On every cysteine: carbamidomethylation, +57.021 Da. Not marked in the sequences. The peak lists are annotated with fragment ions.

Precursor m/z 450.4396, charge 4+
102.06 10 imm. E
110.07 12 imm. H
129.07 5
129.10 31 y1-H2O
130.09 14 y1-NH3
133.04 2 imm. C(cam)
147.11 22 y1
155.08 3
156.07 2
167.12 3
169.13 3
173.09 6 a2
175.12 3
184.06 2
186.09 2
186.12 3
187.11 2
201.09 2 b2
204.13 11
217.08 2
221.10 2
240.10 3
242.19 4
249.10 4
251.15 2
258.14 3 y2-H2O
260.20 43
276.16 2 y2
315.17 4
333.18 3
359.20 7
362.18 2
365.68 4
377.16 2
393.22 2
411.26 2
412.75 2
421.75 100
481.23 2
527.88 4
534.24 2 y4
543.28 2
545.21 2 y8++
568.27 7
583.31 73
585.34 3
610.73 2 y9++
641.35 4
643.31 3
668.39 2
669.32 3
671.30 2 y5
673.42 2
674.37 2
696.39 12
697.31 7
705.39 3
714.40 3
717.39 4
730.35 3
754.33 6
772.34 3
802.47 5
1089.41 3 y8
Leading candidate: AEQHLMCEEHEEEK
Est. probability: 90%
Error: -0.3 ppm
Matched intensity: 23%
Bonds covered: 7 of 13
Species: Homo sapiens
Measured neutral mass: 1797.729 Da

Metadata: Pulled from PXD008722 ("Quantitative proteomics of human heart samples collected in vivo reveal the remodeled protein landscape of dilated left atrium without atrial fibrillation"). organism=Homo sapiens. Recorded for this sample: material: right atrium biopsy; clinical group: mitral valve regurgitation; fraction: 4. Proteolysis was carried out with trypsin. Instrument: Q Exactive (fragmentation by HCD).